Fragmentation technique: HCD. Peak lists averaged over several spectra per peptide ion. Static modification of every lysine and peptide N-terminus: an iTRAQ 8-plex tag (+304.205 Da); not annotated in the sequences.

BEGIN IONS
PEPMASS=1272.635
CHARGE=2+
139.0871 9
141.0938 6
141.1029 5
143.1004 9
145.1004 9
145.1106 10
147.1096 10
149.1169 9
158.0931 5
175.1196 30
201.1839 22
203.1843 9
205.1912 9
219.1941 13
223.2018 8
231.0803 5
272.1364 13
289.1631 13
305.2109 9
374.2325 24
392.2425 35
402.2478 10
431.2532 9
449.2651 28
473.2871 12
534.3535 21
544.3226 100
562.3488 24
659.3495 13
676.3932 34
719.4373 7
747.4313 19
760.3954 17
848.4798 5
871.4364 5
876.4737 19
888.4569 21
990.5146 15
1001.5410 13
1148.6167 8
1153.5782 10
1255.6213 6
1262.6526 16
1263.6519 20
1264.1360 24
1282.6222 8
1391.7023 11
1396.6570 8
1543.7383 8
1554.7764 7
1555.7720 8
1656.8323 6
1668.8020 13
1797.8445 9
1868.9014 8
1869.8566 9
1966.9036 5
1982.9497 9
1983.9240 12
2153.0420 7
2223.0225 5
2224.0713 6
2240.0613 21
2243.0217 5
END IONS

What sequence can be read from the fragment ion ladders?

The neutral mass of the precursor (m/z 1272.635, 2+) is 2543.255 Da.

The y ladder begins at 19.018 (water plus a proton) and is read from the C-terminus:
y1 175.1196: +156.1018 = R
y2 289.1631: +114.0435 = N
y3 402.2478: +113.0847 = L/I
y4 473.2871: +71.0393 = A
y5 544.3226: +71.0355 = A
y6 659.3495: +115.0269 = D
y7 760.3954: +101.0459 = T
y8 888.4569: +128.0615 = Q
y9 1001.5410: +113.0841 = L/I
y10 1148.6167: +147.0757 = F
y11 1262.6526: +114.0359 = N
y12 1391.7023: +129.0497 = E
y13 1554.7764: +163.0741 = Y
y14 1668.8020: +114.0256 = N
y15 1797.8445: +129.0425 = E
y16 1868.9014: +71.0569 = A
y17 1982.9497: +114.0483 = N
y19 2153.0420: +170.0923 = possibly A + V, or G + L/I (order not shown)
Step from the last y ion to MH+: 391.22 = S with the terminal +304.21

b series read N-terminus first; origin at a proton (1.007):
b1 392.2425: +391.2352 = S with the terminal +304.21
b2 449.2651: +57.0226 = G
b3 562.3488: +113.0837 = L/I
b4 676.3932: +114.0444 = N
b5 747.4313: +71.0381 = A
b6 876.4737: +129.0424 = E
b7 990.5146: +114.0409 = N
b8 1153.5782: +163.0636 = Y
b9 1282.6222: +129.0440 = E
b10 1396.6570: +114.0348 = N
b11 1543.7383: +147.0813 = F
b12 1656.8323: +113.0940 = L/I

The matching peptide is SGLNAENYENFIQTDAAINR; 2543.256 Da is its calculated mass. The mass differences alone cannot distinguish L from I.

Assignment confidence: 99%
Fragment matches:
158.0931,y1-NH3
175.1196,y1
272.1364,y2-NH3
289.1631,y2
305.2109,intact tag
392.2425,b1
402.2478,y3
431.2532,b2-H2O
449.2651,b2
473.2871,y4
534.3535,a3
544.3226,y5
562.3488,b3
659.3495,y6
676.3932,b4
719.4373,a5
747.4313,b5
760.3954,y7
848.4798,a6
871.4364,y8-NH3
876.4737,b6
888.4569,y8
990.5146,b7
1001.5410,y9
1148.6167,y10
1153.5782,b8
1262.6526,y11
1263.6519,precursor-H2O++
1264.1360,precursor-NH3++
1282.6222,b9
1391.7023,y12
1396.6570,b10
1543.7383,b11
1554.7764,y13
1555.7720,y13 M+1
1656.8323,b12
1668.8020,y14
1797.8445,y15
1868.9014,y16
1982.9497,y17
1983.9240,b15-NH3
2153.0420,y19